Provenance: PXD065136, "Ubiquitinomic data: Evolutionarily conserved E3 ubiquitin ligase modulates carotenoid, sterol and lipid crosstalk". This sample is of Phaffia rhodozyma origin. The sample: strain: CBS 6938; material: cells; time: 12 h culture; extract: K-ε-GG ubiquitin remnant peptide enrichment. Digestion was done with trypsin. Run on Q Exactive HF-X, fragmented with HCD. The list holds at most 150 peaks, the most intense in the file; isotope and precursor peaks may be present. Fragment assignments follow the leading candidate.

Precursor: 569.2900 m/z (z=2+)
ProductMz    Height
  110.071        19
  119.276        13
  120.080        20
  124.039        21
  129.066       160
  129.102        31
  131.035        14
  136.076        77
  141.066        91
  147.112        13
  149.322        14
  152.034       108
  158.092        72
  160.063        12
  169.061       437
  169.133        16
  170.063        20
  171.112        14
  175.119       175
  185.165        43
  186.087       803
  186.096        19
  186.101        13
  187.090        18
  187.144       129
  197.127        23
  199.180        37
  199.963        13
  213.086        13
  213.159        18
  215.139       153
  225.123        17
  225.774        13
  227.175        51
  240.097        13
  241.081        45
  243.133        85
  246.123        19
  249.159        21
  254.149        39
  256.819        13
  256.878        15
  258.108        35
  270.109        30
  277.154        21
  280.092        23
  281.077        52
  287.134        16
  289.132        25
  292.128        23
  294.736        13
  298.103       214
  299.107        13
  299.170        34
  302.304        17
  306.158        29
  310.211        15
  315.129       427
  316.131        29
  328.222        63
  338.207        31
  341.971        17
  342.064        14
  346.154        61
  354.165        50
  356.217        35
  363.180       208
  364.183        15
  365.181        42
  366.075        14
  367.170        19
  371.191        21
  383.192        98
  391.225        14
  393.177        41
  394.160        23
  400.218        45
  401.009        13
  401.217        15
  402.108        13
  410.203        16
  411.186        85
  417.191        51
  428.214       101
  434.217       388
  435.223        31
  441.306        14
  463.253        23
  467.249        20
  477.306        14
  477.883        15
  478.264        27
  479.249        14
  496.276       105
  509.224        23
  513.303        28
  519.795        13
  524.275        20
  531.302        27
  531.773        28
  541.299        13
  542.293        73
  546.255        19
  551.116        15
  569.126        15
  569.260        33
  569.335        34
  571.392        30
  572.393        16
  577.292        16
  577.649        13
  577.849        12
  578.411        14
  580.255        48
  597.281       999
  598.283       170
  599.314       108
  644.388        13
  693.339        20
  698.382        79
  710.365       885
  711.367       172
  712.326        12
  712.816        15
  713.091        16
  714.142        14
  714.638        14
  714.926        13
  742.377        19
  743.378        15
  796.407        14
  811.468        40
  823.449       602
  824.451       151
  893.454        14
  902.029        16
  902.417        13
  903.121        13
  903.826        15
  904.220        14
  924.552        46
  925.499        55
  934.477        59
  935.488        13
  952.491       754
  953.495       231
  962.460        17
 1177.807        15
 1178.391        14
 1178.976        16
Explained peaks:
- 129.066: AG internal
- 136.076: imm Y
- 158.092: a2
- 169.061: b2-NH3
- 170.063: b2-NH3 isotope
- 175.119: y1
- 186.087: b2
- 187.090: b2 isotope
- 199.180: LL-CO internal
- 225.123: EL-H2O internal
- 227.175: LL internal
- 240.097: QE-H2O internal
- 243.133: EL internal
- 249.159: LY-CO internal
- 258.108: QE internal
- 277.154: LY internal
- 287.134: a3
- 289.132: y2-NH3
- 292.128: YAG internal
- 298.103: b3-NH3
- 299.107: b3-NH3 isotope
- 306.158: y2
- 315.129: b3
- 316.131: b3 isotope
- 338.207: ELL-H2O internal
- 346.154: y3-NH3
- 356.217: ELL internal
- 363.180: y3
- 364.183: y3 isotope
- 371.191: QEL internal
- 400.218: a4
- 401.217: a4 isotope
- 410.203: b4-H2O
- 411.186: b4-NH3
- 417.191: y4-NH3
- 428.214: b4
- 434.217: y4
- 435.223: y4 isotope
- 513.303: a5
- 524.275: b5-NH3
- 531.773: y9-H2O^2+
- 541.299: b5
- 580.255: y5-NH3
- 597.281: y5
- 598.283: y5 isotope
- 693.339: y6-NH3
- 710.365: y6
- 711.367: y6 isotope
- 823.449: y7
- 824.451: y7 isotope
- 934.477: y8-H2O
- 935.488: y8-H2O isotope
- 952.491: y8
- 953.495: y8 isotope
Top candidate: GQELLYAGMR
Confidence: very high, 99%
Modified residues: none; Error: +0.5 ppm; Residues whose order the peaks leave open: G1-Q2
Probably co-isolated: TIILVGPPGSGK, charge 2, m/z 569.85; its peaks: y1 147.112, b2 215.139, b3 328.222, b4 441.306, y6 542.293, y7 599.314, y8 698.382, y9 811.468, y10 924.552